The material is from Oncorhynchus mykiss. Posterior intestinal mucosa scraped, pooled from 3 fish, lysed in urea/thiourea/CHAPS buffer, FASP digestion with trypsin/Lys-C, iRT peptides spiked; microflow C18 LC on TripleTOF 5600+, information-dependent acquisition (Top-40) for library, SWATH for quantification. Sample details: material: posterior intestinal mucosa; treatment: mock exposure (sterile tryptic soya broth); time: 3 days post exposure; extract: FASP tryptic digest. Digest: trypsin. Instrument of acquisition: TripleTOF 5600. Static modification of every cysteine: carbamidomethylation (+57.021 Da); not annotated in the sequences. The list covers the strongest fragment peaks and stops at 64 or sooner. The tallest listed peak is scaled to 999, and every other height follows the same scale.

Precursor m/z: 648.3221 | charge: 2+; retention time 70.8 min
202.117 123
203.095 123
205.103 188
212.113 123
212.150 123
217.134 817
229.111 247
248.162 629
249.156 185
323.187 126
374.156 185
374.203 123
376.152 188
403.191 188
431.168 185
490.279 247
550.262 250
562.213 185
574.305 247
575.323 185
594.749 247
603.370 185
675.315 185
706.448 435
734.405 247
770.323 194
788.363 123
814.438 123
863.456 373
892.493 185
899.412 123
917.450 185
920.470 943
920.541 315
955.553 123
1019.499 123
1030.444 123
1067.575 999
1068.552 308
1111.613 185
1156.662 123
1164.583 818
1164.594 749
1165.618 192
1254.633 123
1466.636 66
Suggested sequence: MPFGEMLLETK (secure, 99%)
Calculated mass: 1294.6301 Da
Precursor error: -0.4 ppm
Cleavages seen: 7 of 10
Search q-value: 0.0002
Precursor neutral mass: 1294.630 Da
Stretches of unproven order: P2-F3, L8-E9, T10-K11
What each peak is:
202.117 123 n/a
203.095 123 n/a
205.103 188 n/a
212.113 123 n/a
212.150 123 n/a
217.134 817 n/a
229.111 247 n/a
248.162 629 y_2
249.156 185 n/a
323.187 126 n/a
374.156 185 n/a
374.203 123 n/a
376.152 188 n/a
403.191 188 n/a
431.168 185 n/a
490.279 247 y_4
550.262 250 n/a
562.213 185 n/a
574.305 247 n/a
575.323 185 n/a
594.749 247 n/a
603.370 185 y_5
675.315 185 internal PFGEML
706.448 435 n/a
734.405 247 y_6
770.323 194 n/a
788.363 123 n/a
814.438 123 n/a
863.456 373 y_7
892.493 185 n/a
899.412 123 n/a
917.450 185 n/a
920.470 943 y_8
920.541 315 n/a
955.553 123 n/a
1019.499 123 n/a
1030.444 123 n/a
1067.575 999 n/a
1068.552 308 n/a
1111.613 185 n/a
1156.662 123 n/a
1164.583 818 n/a
1164.594 749 y_10
1165.618 192 n/a
1254.633 123 n/a
1466.636 66 n/a